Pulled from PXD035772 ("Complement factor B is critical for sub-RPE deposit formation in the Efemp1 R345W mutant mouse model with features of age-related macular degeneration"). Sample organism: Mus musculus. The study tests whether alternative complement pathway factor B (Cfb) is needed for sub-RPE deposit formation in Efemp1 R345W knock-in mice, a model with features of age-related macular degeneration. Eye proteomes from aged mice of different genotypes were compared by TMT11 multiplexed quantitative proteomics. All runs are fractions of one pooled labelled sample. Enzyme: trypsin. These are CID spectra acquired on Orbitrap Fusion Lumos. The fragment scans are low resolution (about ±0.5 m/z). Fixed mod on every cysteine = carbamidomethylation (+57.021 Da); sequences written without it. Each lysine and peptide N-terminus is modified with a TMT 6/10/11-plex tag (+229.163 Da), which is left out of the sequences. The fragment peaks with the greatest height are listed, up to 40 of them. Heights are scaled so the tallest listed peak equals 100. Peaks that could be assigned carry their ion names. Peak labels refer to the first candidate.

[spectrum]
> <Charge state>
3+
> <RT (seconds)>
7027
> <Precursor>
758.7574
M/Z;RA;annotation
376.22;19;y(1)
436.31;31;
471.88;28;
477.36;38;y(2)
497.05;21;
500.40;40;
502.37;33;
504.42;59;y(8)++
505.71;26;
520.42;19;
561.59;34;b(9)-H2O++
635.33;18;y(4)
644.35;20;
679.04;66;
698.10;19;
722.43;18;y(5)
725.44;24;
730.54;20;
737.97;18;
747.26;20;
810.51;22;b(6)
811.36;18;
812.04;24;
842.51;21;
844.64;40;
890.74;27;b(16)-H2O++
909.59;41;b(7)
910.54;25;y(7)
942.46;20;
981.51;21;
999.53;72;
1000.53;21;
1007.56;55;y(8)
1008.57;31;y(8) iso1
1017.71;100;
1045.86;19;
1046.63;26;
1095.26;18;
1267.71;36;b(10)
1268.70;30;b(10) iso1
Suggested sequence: VAVDPVVTEQPSTSSATK, 90%
Formula: C93[13C]8H170N22[15N]2O34; Matched intensity: 37%; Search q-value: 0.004; Source protein: PH-interacting protein (Phip, Q8VDD9); Species: Mus musculus; Precursor neutral mass: 2273.250 Da; Order not shown by the fragments: V1-V6, T8-Q10, S12-T13, S15-A16